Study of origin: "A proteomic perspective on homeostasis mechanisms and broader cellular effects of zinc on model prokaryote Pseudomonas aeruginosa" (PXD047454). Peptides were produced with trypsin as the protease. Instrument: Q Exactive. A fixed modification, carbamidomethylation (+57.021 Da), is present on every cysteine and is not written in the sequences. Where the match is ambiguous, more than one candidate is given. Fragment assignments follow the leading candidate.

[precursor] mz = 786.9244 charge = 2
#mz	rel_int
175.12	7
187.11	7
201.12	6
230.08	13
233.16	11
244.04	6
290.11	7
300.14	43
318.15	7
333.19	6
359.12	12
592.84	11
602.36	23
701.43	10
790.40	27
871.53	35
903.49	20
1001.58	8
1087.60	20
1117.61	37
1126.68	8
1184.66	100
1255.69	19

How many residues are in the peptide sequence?
Residues: 16.

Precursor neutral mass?
1571.834 Da [(m/z − 1.00728) × 2].

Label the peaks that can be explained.
m/z 175.12: y1 +R
m/z 333.19: y3 +GT
m/z 602.36: y6 +GLV
m/z 701.43: y7 +V
m/z 871.53: y9 +GL
m/z 1087.60: y11 +SE
m/z 1184.66: y12 +P
m/z 592.84: y12^2
m/z 1255.69: y13 +A
m/z 187.11: b2 +VS
m/z 318.15: b3 +M
m/z 300.14: b3-H2O
m/z 290.11: internal-SMA

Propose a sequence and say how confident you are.
VSMAPSEGLVGLVGTR (firm)
Likely co-fragmented peptide: NDEVTLIINTTEGR (2+), giving b2 230.08, b3 359.12, y7 790.40, y8 903.49, y10 1117.61